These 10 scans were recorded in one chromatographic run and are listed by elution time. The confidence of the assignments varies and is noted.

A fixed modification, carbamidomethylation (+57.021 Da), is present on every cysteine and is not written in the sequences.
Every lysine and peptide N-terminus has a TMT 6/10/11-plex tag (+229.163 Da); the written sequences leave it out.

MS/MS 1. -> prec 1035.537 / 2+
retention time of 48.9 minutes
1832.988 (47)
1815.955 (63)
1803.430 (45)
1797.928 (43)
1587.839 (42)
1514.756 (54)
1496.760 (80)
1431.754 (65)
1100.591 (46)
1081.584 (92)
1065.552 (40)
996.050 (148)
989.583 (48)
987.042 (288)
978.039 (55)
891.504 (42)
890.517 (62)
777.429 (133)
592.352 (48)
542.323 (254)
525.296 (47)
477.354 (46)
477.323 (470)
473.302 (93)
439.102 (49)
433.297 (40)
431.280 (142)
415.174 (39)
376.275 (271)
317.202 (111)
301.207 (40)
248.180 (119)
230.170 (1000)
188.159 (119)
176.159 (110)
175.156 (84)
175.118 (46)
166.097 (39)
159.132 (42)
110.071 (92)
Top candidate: SRS[Phospho]PESQVIGENTK (prob. 90%) or SRSPES[Phospho]QVIGENTK (prob. 5%)
The doubt is over which residue is modified.
Bonds covered: 7 of 13
Protein match: Isoform 2 of Zinc finger Ran-binding domain-containing protein 2 (ZRANB2, O95218-2)
Position in protein: 305-318
Measured neutral mass: 2069.059 Da
Annotation for the leading candidate:
1832.988 (47) "?"
1815.955 (63) "?"
1803.430 (45) "?"
1797.928 (43) "?"
1587.839 (42) "?"
1514.756 (54) "?"
1496.760 (80) "?"
1431.754 (65) "?"
1100.591 (46) "?"
1081.584 (92) "?"
1065.552 (40) "?"
996.050 (148) "?"
989.583 (48) "y7"
987.042 (288) "?"
978.039 (55) "?"
891.504 (42) "?"
890.517 (62) "y6"
777.429 (133) "y5"
592.352 (48) "?"
542.323 (254) "b3-H3PO4"
525.296 (47) "?"
477.354 (46) "?"
477.323 (470) "y2"
473.302 (93) "b2"
439.102 (49) "?"
433.297 (40) "?"
431.280 (142) "?"
415.174 (39) "?"
376.275 (271) "y1"
317.202 (111) "b1"
301.207 (40) "?"
248.180 (119) "?"
230.170 (1000) "cleaved tag"
188.159 (119) "?"
176.159 (110) "?"
175.156 (84) "?"
175.118 (46) "?"
166.097 (39) "?"
159.132 (42) "?"
110.071 (92) "?"

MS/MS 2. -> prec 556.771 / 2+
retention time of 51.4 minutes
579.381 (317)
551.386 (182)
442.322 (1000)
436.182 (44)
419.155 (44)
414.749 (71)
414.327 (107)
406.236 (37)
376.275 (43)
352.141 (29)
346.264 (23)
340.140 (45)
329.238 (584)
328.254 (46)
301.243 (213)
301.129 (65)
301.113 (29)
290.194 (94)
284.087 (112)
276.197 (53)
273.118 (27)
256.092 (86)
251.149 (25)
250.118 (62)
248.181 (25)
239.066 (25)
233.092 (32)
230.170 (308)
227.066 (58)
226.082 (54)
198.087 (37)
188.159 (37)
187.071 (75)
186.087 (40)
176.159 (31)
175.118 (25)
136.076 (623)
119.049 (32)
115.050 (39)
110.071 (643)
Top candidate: VLHYS[Phospho]QG (prob. 98%)
Bonds covered: 3 of 6
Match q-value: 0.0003
Protein match: Protein mono-ADP-ribosyltransferase PARP4 (PARP4, Q9UKK3)
Position in protein: 1718-1724
Measured neutral mass: 1111.527 Da
Annotation:
579.381 (317) "b3"
551.386 (182) "a3"
442.322 (1000) "b2"
436.182 (44) "y4-H3PO4"
419.155 (44) "?"
414.749 (71) "?"
414.327 (107) "a2"
406.236 (37) "b5-H3PO4++"
376.275 (43) "?"
352.141 (29) "?"
346.264 (23) "?"
340.140 (45) "?"
329.238 (584) "b1"
328.254 (46) "?"
301.243 (213) "a1"
301.129 (65) "int. HY"
301.113 (29) "?"
290.194 (94) "?"
284.087 (112) "?"
276.197 (53) "?"
273.118 (27) "y3-H3PO4"
256.092 (86) "?"
251.149 (25) "int. LH"
250.118 (62) "?"
248.181 (25) "?"
239.066 (25) "?"
233.092 (32) "?"
230.170 (308) "cleaved tag"
227.066 (58) "?"
226.082 (54) "?"
198.087 (37) "?"
188.159 (37) "?"
187.071 (75) "y2-NH3"
186.087 (40) "y2-H2O"
176.159 (31) "?"
175.118 (25) "?"
136.076 (623) "Y immonium"
119.049 (32) "?"
115.050 (39) "?"
110.071 (643) "H immonium"

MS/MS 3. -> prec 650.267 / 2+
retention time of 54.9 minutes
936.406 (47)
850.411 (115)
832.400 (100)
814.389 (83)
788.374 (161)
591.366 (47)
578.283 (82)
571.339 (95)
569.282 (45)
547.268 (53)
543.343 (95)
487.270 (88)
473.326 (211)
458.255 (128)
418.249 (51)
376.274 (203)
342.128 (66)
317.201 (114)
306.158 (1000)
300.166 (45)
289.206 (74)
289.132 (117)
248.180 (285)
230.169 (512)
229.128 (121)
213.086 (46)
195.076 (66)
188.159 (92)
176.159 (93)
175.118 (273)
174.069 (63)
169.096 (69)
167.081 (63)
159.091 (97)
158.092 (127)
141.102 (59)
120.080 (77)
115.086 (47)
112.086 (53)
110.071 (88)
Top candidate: STS[Phospho]M[Oxidation]FDMR (prob. 95%)
Bonds covered: 4 of 7
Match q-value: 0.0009
Protein match: LIM and calponin homology domains-containing protein 1 (LIMCH1, Q9UPQ0)
Position in protein: 325-332
Measured neutral mass: 1298.519 Da
Annotation:
936.406 (47) "?"
850.411 (115) "?"
832.400 (100) "?"
814.389 (83) "?"
788.374 (161) "?"
591.366 (47) "?"
578.283 (82) "?"
571.339 (95) "?"
569.282 (45) "?"
547.268 (53) "?"
543.343 (95) "?"
487.270 (88) "b3-H3PO4"
473.326 (211) "?"
458.255 (128) "?"
418.249 (51) "b2"
376.274 (203) "?"
342.128 (66) "?"
317.201 (114) "b1"
306.158 (1000) "y2"
300.166 (45) "?"
289.206 (74) "a1"
289.132 (117) "y2-NH3"
248.180 (285) "?"
230.169 (512) "cleaved tag"
229.128 (121) "?"
213.086 (46) "?"
195.076 (66) "?"
188.159 (92) "?"
176.159 (93) "?"
175.118 (273) "y1"
174.069 (63) "?"
169.096 (69) "?"
167.081 (63) "?"
159.091 (97) "?"
158.092 (127) "y1-NH3"
141.102 (59) "?"
120.080 (77) "F immonium"
115.086 (47) "?"
112.086 (53) "R-NH3 immonium"
110.071 (88) "?"

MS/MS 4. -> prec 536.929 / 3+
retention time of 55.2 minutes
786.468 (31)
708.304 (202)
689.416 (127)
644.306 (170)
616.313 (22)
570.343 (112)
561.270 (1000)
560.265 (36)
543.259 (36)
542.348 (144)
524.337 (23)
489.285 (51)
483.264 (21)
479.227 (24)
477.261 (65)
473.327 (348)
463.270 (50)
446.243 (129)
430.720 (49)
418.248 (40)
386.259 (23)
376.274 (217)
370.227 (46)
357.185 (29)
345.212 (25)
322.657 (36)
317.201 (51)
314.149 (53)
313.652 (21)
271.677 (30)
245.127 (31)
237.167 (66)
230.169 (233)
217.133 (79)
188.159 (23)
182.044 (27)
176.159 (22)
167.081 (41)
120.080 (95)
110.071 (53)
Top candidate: IQTS[Phospho]ETS[Phospho]PK (prob. 35%) or IQT[Phospho]SETS[Phospho]PK (prob. 30%) or IQTSET[Phospho]S[Phospho]PK (prob. 20%)
The doubt is over which residue is modified.
Protein match: Myelin transcription factor 1 (MYT1, Q01538)
Position in protein: 604-612
Measured neutral mass: 1607.765 Da
Annotation for the leading candidate:
786.468 (31) "?"
708.304 (202) "?"
689.416 (127) "?"
644.306 (170) "?"
616.313 (22) "?"
570.343 (112) "?"
561.270 (1000) "?"
560.265 (36) "?"
543.259 (36) "?"
542.348 (144) "y3-H3PO4"
524.337 (23) "?"
489.285 (51) "?"
483.264 (21) "?"
479.227 (24) "?"
477.261 (65) "?"
473.327 (348) "y2"
463.270 (50) "?"
446.243 (129) "?"
430.720 (49) "?"
418.248 (40) "?"
386.259 (23) "?"
376.274 (217) "y1"
370.227 (46) "?"
357.185 (29) "?"
345.212 (25) "?"
322.657 (36) "?"
317.201 (51) "?"
314.149 (53) "?"
313.652 (21) "?"
271.677 (30) "y3-H3PO4++"
245.127 (31) "?"
237.167 (66) "y2++"
230.169 (233) "cleaved tag"
217.133 (79) "?"
188.159 (23) "?"
182.044 (27) "?"
176.159 (22) "?"
167.081 (41) "?"
120.080 (95) "?"
110.071 (53) "?"

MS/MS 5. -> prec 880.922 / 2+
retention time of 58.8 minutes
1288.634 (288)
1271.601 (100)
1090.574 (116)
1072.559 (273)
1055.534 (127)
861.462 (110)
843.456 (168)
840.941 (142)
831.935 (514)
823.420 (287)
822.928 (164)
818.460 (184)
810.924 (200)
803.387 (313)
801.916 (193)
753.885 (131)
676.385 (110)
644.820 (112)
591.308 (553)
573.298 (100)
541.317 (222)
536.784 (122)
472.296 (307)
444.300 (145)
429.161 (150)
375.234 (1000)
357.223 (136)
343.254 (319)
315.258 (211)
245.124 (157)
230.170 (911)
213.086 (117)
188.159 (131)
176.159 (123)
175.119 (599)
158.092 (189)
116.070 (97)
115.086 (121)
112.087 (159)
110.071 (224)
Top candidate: LES[Phospho]YRPDTDLSR (prob. 99%)
Bonds covered: 6 of 11
Protein match: Cyclin-Y (CCNY, Q8ND76)
Position in protein: 23-34
Measured neutral mass: 1759.829 Da
Annotation:
1288.634 (288) "b9-H3PO4"
1271.601 (100) "?"
1090.574 (116) "?"
1072.559 (273) "b7-H3PO4"
1055.534 (127) "?"
861.462 (110) "?"
843.456 (168) "?"
840.941 (142) "?"
831.935 (514) "precursor-H3PO4++"
823.420 (287) "?"
822.928 (164) "?"
818.460 (184) "?"
810.924 (200) "?"
803.387 (313) "y7"
801.916 (193) "?"
753.885 (131) "?"
676.385 (110) "?"
644.820 (112) "b9-H3PO4++"
591.308 (553) "y5"
573.298 (100) "y5-H2O"
541.317 (222) "b3-H3PO4"
536.784 (122) "b7-H3PO4++"
472.296 (307) "b2"
444.300 (145) "a2"
429.161 (150) "int. PDTD"
375.234 (1000) "y3"
357.223 (136) "y3-H2O"
343.254 (319) "b1"
315.258 (211) "a1"
245.124 (157) "y2-NH3"
230.170 (911) "cleaved tag"
213.086 (117) "int. PD"
188.159 (131) "?"
176.159 (123) "?"
175.119 (599) "y1"
158.092 (189) "y1-NH3"
116.070 (97) "?"
115.086 (121) "?"
112.087 (159) "R-NH3 immonium"
110.071 (224) "?"

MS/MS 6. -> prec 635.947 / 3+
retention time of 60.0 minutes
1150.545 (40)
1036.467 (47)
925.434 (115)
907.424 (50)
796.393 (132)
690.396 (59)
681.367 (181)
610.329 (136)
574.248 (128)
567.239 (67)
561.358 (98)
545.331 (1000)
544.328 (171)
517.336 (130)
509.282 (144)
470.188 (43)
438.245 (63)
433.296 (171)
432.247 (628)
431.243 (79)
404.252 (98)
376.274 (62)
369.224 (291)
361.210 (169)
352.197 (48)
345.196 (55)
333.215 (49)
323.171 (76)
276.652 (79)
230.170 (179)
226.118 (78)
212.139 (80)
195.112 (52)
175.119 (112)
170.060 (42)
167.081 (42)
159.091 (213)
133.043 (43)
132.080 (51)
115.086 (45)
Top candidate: DCS[Phospho]PTCWEQGK (prob. 95%)
Bonds covered: 5 of 10
Protein match: Inactive tyrosine-protein kinase PRAG1 (PRAG1, Q86YV5)
Position in protein: 283-293
Measured neutral mass: 1904.819 Da
Annotation:
1150.545 (40) "?"
1036.467 (47) "?"
925.434 (115) "?"
907.424 (50) "?"
796.393 (132) "?"
690.396 (59) "y4"
681.367 (181) "?"
610.329 (136) "?"
574.248 (128) "b3-H3PO4"
567.239 (67) "?"
561.358 (98) "y3"
545.331 (1000) "?"
544.328 (171) "y3-NH3"
517.336 (130) "?"
509.282 (144) "?"
470.188 (43) "?"
438.245 (63) "?"
433.296 (171) "y2"
432.247 (628) "?"
431.243 (79) "?"
404.252 (98) "?"
376.274 (62) "y1"
369.224 (291) "?"
361.210 (169) "?"
352.197 (48) "?"
345.196 (55) "b1"
333.215 (49) "?"
323.171 (76) "?"
276.652 (79) "?"
230.170 (179) "cleaved tag"
226.118 (78) "?"
212.139 (80) "?"
195.112 (52) "?"
175.119 (112) "?"
170.060 (42) "?"
167.081 (42) "?"
159.091 (213) "W immonium"
133.043 (43) "C(cam) immonium"
132.080 (51) "?"
115.086 (45) "?"

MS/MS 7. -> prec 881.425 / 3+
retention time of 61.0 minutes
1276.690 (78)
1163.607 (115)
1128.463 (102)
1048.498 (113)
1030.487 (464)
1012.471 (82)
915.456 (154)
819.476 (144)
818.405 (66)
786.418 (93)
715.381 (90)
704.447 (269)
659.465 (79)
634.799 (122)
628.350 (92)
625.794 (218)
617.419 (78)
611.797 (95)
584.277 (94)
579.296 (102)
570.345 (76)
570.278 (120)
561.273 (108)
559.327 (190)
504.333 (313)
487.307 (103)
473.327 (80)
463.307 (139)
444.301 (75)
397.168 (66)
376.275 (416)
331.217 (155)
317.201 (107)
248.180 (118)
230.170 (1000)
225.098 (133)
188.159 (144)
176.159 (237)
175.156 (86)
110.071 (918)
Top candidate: TLDS[Phospho]SAEDHTLSEQDSIQK (prob. 55%) or TLDSS[Phospho]AEDHTLSEQDSIQK (prob. 40%)
The doubt is over which residue is modified.
Protein match: Myoneurin (MYNN, Q9NPC7)
Position in protein: 528-546
Measured neutral mass: 2641.253 Da
Annotation for the leading candidate:
1276.690 (78) "y9"
1163.607 (115) "y8"
1128.463 (102) "b8"
1048.498 (113) "?"
1030.487 (464) "b8-H3PO4"
1012.471 (82) "?"
915.456 (154) "y14++"
819.476 (144) "y5"
818.405 (66) "?"
786.418 (93) "b6-H3PO4"
715.381 (90) "b5-H3PO4"
704.447 (269) "y4"
659.465 (79) "?"
634.799 (122) "b10-H3PO4++"
628.350 (92) "b4-H3PO4"
625.794 (218) "?"
617.419 (78) "y3"
611.797 (95) "?"
584.277 (94) "b9-H3PO4++"
579.296 (102) "?"
570.345 (76) "?"
570.278 (120) "?"
561.273 (108) "?"
559.327 (190) "b3"
504.333 (313) "y2"
487.307 (103) "y2-NH3"
473.327 (80) "?"
463.307 (139) "?"
444.301 (75) "b2"
397.168 (66) "?"
376.275 (416) "y1"
331.217 (155) "b1"
317.201 (107) "?"
248.180 (118) "?"
230.170 (1000) "cleaved tag"
225.098 (133) "?"
188.159 (144) "?"
176.159 (237) "?"
175.156 (86) "?"
110.071 (918) "H immonium"

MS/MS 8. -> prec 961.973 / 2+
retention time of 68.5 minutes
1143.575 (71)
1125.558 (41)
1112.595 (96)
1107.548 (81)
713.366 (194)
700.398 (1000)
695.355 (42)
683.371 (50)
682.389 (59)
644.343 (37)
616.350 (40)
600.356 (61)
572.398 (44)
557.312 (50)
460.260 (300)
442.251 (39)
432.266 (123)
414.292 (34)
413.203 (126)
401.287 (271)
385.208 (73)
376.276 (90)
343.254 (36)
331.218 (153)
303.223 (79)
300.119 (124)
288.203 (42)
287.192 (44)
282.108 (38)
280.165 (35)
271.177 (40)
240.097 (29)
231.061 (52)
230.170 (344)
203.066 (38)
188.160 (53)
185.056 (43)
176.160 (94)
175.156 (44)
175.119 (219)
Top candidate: TEPSS[Phospho]PLSDPSDIIR (prob. 98%)
Bonds covered: 9 of 14
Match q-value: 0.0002
Protein match: Zinc finger and BTB domain-containing protein 21 (ZBTB21, Q9ULJ3)
Position in protein: 431-445
Measured neutral mass: 1921.931 Da
Annotation:
1143.575 (71) "?"
1125.558 (41) "b9-H3PO4"
1112.595 (96) "y10"
1107.548 (81) "?"
713.366 (194) "b5-H3PO4"
700.398 (1000) "y6"
695.355 (42) "?"
683.371 (50) "y6-NH3"
682.389 (59) "y6-H2O"
644.343 (37) "b4"
616.350 (40) "a4"
600.356 (61) "?"
572.398 (44) "?"
557.312 (50) "b3"
460.260 (300) "b2"
442.251 (39) "b2-H2O"
432.266 (123) "a2"
414.292 (34) "?"
413.203 (126) "int. PLSD"
401.287 (271) "y3"
385.208 (73) "?"
376.276 (90) "?"
343.254 (36) "?"
331.218 (153) "b1"
303.223 (79) "a1"
300.119 (124) "int. SDP"
288.203 (42) "y2"
287.192 (44) "?"
282.108 (38) "int. SDP-H2O"
280.165 (35) "?"
271.177 (40) "y2-NH3"
240.097 (29) "?"
231.061 (52) "?"
230.170 (344) "cleaved tag"
203.066 (38) "int. SD"
188.160 (53) "?"
185.056 (43) "int. SD-H2O"
176.160 (94) "?"
175.156 (44) "?"
175.119 (219) "y1"

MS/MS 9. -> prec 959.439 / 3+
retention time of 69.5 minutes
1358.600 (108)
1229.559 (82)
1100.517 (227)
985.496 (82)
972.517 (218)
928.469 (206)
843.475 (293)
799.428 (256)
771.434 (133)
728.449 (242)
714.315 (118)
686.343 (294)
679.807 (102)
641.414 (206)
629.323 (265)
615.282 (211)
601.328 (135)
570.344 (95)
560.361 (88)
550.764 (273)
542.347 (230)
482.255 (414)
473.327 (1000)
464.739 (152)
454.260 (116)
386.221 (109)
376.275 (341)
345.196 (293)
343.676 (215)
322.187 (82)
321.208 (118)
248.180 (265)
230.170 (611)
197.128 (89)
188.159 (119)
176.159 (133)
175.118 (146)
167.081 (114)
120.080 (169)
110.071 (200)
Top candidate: DHFGLEGDEESTM[Oxidation]LEDSVS[Phospho]PK (prob. 90%) or DHFGLEGDEESTM[Oxidation]LEDS[Phospho]VSPK (prob. 10%)
The doubt is over which residue is modified.
Bonds covered: 12 of 20
Protein match: Talin-1 (TLN1, Q9Y490)
Position in protein: 407-427
Measured neutral mass: 2875.295 Da
Annotation for the leading candidate:
1358.600 (108) "b10"
1229.559 (82) "b9"
1100.517 (227) "b8"
985.496 (82) "b7"
972.517 (218) "y7-H3PO4"
928.469 (206) "b6"
843.475 (293) "y6-H3PO4"
799.428 (256) "b5"
771.434 (133) "a5"
728.449 (242) "y5-H3PO4"
714.315 (118) "b11-H2O++"
686.343 (294) "b4"
679.807 (102) "b10++"
641.414 (206) "y4-H3PO4"
629.323 (265) "b3"
615.282 (211) "b9++"
601.328 (135) "a3"
570.344 (95) "?"
560.361 (88) "?"
550.764 (273) "b8++"
542.347 (230) "y3-H3PO4"
482.255 (414) "b2"
473.327 (1000) "y2"
464.739 (152) "b6++"
454.260 (116) "a2"
386.221 (109) "?"
376.275 (341) "y1"
345.196 (293) "b1"
343.676 (215) "b4++"
322.187 (82) "?"
321.208 (118) "y4-H3PO4++"
248.180 (265) "?"
230.170 (611) "cleaved tag"
197.128 (89) "?"
188.159 (119) "?"
176.159 (133) "?"
175.118 (146) "?"
167.081 (114) "?"
120.080 (169) "F immonium"
110.071 (200) "H immonium"

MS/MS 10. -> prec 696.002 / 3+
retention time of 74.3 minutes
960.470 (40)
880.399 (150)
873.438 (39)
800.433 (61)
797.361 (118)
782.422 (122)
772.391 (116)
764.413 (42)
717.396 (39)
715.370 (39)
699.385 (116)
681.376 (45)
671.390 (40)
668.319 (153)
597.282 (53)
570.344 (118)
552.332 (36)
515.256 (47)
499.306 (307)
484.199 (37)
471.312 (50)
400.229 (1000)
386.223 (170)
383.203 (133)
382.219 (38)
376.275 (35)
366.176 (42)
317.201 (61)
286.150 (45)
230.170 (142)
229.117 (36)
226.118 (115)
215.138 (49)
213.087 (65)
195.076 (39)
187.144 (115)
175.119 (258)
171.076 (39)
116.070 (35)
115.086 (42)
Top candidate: SS[Phospho]LAETLDSTGSLDPQR (prob. 98%)
Bonds covered: 12 of 16
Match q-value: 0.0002
Protein match: Solute carrier family 23 member 2 (SLC23A2, Q9UGH3)
Position in protein: 70-86
Measured neutral mass: 2084.984 Da
Annotation:
960.470 (40) "y9"
880.399 (150) "b6-H2O"
873.438 (39) "y8"
800.433 (61) "b6-H3PO4"
797.361 (118) "b5"
782.422 (122) "?"
772.391 (116) "y7"
764.413 (42) "?"
717.396 (39) "?"
715.370 (39) "y6"
699.385 (116) "b5-H3PO4"
681.376 (45) "?"
671.390 (40) "?"
668.319 (153) "b4"
597.282 (53) "b3"
570.344 (118) "b4-H3PO4"
552.332 (36) "?"
515.256 (47) "y4"
499.306 (307) "b3-H3PO4"
484.199 (37) "b2"
471.312 (50) "?"
400.229 (1000) "y3"
386.223 (170) "b2-H3PO4"
383.203 (133) "y3-NH3"
382.219 (38) "y3-H2O"
376.275 (35) "?"
366.176 (42) "?"
317.201 (61) "b1"
286.150 (45) "y2-NH3"
230.170 (142) "cleaved tag"
229.117 (36) "int. LD"
226.118 (115) "int. PQ"
215.138 (49) "int. TL"
213.087 (65) "int. DP"
195.076 (39) "?"
187.144 (115) "int. TL-CO"
175.119 (258) "y1"
171.076 (39) "?"
116.070 (35) "?"
115.086 (42) "?"

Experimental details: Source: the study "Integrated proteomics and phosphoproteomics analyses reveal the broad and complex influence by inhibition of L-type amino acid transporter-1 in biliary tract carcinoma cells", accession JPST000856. Sampled organism(s): Homo sapiens. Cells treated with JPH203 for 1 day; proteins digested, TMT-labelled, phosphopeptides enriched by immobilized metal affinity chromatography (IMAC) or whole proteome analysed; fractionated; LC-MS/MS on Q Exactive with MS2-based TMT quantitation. Sample details: strain: KKU-100; material: biliary tract cancer cells; extract: IMAC phosphopeptide enrichment. Proteolysis was carried out with trypsin. Spectra from Q Exactive.